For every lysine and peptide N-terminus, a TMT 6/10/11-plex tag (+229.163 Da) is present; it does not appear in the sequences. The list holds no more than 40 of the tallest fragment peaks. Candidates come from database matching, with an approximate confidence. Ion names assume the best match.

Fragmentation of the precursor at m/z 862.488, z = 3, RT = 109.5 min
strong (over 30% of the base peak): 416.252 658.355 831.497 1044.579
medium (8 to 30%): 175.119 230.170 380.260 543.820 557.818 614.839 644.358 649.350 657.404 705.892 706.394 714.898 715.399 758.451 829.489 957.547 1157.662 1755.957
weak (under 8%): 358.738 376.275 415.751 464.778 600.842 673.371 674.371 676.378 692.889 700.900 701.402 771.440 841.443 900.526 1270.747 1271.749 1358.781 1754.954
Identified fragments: 175.119 is y(1) +R | 657.404 is y(7) | 758.451 is y(8) +T | 829.489 is y(9) +A | 900.526 is y(10) +A | 957.547 is y(11) +G | 1044.579 is y(12) +S | 1157.662 is y(13) +I | 1270.747 is y(14) +I | 1754.954 is y(18) | 358.738 is b(2)^2 +KE | 831.497 is b(3) +D | 416.252 is b(3)^2 | 464.778 is b(4)^2 +P | 557.818 is b(5)^2 +W | 614.839 is b(6)^2 +N | 658.355 is b(7)^2 +S | 714.898 is b(8)^2 +I | 771.440 is b(9)^2 +I | 649.350 is b(7)-18^2 | 705.892 is b(8)-18^2 | 230.170 is whole tag | 706.394 is b(8)-18^2 isotope | 715.399 is b(8)^2 isotope | 1271.749 is y(14) isotope
Possible peptides:
  KEDPWNSIISGAATGGILAAR: 0.99
Modified residues: only the fixed ones | Formula: C109[13C]8H191N29[15N]2O34 | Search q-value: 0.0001 | Stretches of unproven order: K1-E2, G15-A20

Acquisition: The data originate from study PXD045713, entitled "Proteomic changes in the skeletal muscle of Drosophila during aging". Taxonomy: Drosophila melanogaster. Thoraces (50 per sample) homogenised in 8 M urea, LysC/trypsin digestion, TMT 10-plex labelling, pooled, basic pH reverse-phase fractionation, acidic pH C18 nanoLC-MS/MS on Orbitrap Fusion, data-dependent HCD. Conditions of this sample: run type: fraction series; strain: w1118; material: thorax (skeletal muscle), male; mixed conditions: age 1 week and 8 weeks; fraction: 6. Digestion of the proteins employed trypsin. The mass spectrometer used was Orbitrap Fusion, with HCD as the fragmentation method.